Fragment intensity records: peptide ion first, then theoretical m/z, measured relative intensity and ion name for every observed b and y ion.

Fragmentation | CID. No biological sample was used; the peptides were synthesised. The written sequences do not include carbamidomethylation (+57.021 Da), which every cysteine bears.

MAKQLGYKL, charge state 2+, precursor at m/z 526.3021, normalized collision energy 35
203.085 12 b2
260.197 29 y2
331.180 9 b3
361.216 1 y6++
396.707 3 b7++
423.260 12 y3
425.263 63 y7++
459.238 27 b4
460.755 100 b8++
480.282 49 y4
572.323 36 b5
593.366 36 y5
629.344 12 b6
721.424 33 y6
792.407 83 b7
849.519 37 y7
920.502 34 b8

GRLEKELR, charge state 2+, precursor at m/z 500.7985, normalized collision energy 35
175.119 6 y1
214.130 2 b2
228.632 3 b4++
288.203 45 y2
357.201 1 b6++
394.237 1 y6++
413.743 5 b7++
417.246 4 y3
456.257 10 b4
472.288 100 y7++
545.341 6 y4
584.352 8 b5
674.383 2 y5
713.394 38 b6
787.467 4 y6
826.478 5 b7

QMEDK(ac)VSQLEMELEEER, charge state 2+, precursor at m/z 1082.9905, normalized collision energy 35
304.162 1 y2
389.149 2 b3
433.204 13 y3
504.176 11 b4
562.247 16 y4
674.281 4 b5
675.331 29 y5
773.350 19 b6
802.371 2 b13++
804.373 27 y6
831.406 2 y13++
860.382 4 b7
888.920 5 y14++
931.413 1 b15++
935.414 37 y7
953.441 7 y15++
988.440 5 b8
1018.961 2 y16++
1064.456 42 y8
1101.525 4 b9
1177.541 36 y9
1230.567 8 b10
1305.599 16 y10
1361.608 7 b11
1392.631 100 y11
1490.650 7 b12
1491.700 27 y12
1603.734 5 b13
1661.805 6 y13
1732.777 3 b14
1776.832 3 y14
1861.819 1 b15
1905.875 2 y15

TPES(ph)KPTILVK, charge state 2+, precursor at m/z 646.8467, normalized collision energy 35
199.108 8 b2
246.181 33 y2
287.202 3 y5++
312.125 3 b5++
328.150 19 b3
335.729 3 y6++
359.265 46 y3
360.652 7 b6++
399.776 18 y7++
411.176 2 b7++
467.718 4 b8++
472.349 16 y4
483.275 22 y8++
495.149 11 b4
547.797 100 y9++
573.397 11 y5
596.323 45 y10++
623.244 35 b5
670.450 85 y6
798.545 22 y7
934.428 20 b8
965.543 32 y8
1047.512 25 b9
1094.586 4 y9
1146.581 39 b10